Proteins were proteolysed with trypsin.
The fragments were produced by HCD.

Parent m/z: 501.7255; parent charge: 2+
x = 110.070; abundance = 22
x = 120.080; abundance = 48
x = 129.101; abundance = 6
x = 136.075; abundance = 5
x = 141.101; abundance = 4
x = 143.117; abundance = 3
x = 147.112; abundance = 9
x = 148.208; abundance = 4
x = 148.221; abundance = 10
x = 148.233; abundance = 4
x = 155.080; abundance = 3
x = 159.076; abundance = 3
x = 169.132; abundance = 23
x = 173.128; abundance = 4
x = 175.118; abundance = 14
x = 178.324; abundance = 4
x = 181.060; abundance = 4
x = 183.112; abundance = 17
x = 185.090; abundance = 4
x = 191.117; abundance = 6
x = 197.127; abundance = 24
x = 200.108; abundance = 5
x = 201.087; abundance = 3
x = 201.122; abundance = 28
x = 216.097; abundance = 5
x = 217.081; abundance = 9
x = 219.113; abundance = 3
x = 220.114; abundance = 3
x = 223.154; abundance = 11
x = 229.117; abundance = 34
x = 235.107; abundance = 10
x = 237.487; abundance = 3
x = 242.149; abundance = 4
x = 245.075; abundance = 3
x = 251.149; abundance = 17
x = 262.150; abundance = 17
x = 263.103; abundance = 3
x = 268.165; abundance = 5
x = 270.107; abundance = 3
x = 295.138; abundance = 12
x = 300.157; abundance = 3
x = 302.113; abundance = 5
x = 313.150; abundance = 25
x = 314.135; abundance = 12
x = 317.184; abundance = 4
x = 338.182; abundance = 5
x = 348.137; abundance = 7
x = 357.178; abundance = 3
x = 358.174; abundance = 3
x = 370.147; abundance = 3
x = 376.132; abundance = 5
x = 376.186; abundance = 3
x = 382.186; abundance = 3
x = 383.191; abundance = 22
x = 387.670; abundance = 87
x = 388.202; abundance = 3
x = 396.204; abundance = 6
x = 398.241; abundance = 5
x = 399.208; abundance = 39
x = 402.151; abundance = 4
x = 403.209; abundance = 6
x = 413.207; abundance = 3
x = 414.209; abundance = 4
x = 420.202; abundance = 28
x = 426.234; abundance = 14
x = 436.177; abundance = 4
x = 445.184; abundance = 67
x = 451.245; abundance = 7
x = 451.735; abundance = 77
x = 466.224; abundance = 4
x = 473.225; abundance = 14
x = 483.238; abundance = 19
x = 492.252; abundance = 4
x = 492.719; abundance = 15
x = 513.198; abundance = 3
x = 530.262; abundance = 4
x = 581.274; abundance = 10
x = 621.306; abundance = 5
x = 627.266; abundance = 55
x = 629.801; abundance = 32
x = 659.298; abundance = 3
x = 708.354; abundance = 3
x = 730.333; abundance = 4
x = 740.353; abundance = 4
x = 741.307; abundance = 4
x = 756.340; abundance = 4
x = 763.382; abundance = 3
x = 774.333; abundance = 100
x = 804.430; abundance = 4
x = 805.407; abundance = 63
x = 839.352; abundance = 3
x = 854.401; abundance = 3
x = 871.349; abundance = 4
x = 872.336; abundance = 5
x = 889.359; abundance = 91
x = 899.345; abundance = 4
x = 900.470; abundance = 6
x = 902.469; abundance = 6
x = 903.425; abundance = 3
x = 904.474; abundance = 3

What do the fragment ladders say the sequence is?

The precursor m/z of 501.7255 at charge 2+ translates to a neutral mass of 1001.436 Da.

We read the y series from the C-terminus, starting from water plus a proton (19.018):
y1 175.118: +156.100 = R
y2 262.150: +87.032 = S
y3 399.208: +137.058 = H
y4 627.266: +228.058 = C(+125.05)
y5 774.333: +147.067 = F
y6 889.359: +115.026 = D
Last y ion to whole peptide (MH+): 113.08 = L/I

b ladder from the N-terminus, baseline proton = 1.007:
b2 229.117: +228.110 = perhaps D + L/I, or E + V, or M + P (order unknown)
b3 376.186: +147.069 = F
b5 741.307: +365.121 = perhaps C(+125.05) + H (order unknown)
Remainder from the last b ion to MH+ minus water: 243.13 = perhaps D + K, or R + S (order unknown)

The assignment is LDFC[Nethylmaleimide]HSR, and calculation gives its mass as 1001.439 Da. The mass differences alone cannot distinguish L from I.

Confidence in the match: high, 99%
Fragment matches:
ion	m/z
y1	175.118
y2	262.150
y3	399.208
y4	627.266
y4^2+	314.135
y5	774.333
y5^2+	387.670
y6	889.359
y6^2+	445.184
b2	229.117
b3	376.186
b5	741.307
y3-NH3	382.186
y6-H2O	871.349
y6-NH3	872.336
y6-H2O^2+	436.177
b3-H2O	358.174
a2	201.122
p-H2O^2+	492.719
internal DF-CO	235.107
internal DF	263.103
internal FC[Nethylmaleimide]-CO	348.137
internal FC[Nethylmaleimide]	376.132
imm. H	110.070
imm. F	120.080